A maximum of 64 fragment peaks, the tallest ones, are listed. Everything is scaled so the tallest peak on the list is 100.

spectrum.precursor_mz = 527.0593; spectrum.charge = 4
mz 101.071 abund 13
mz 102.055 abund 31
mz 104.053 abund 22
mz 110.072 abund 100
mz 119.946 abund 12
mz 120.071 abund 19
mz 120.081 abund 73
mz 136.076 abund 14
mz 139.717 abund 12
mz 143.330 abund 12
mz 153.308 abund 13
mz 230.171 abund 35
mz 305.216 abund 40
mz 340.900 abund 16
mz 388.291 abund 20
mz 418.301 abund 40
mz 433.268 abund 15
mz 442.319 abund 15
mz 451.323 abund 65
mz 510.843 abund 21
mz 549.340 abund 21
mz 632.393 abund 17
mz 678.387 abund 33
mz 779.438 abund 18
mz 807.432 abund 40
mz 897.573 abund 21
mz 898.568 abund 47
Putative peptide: [TMTpro]-IMEEMFHK[TMTpro]K[TMTpro] (high, 99%)
Chemical formula: C77[13C]21H160N16[15N]6O23S2
Calculated monoisotopic mass: 2104.1995 Da
Error: +4.1 ppm
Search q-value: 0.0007
Organism: Mus musculus
Observed mass: 2104.208 Da
Order not shown by the fragments: M5-F6
Peaks accounted for:
- E immonium, 102.06
- M immonium, 104.05
- H immonium, 110.07
- F immonium, 120.08
- whole tag, 305.22
- y3(3+), 340.90
- b1, 418.30
- y2(2+), 442.32
- y1, 451.32
- y3(2+), 510.84
- b2, 549.34
- b3, 678.39
- a4, 779.44
- b4, 807.43

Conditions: The sample originates from Mus musculus. For digestion, trypsin was used. Instrument = Orbitrap Fusion Lumos.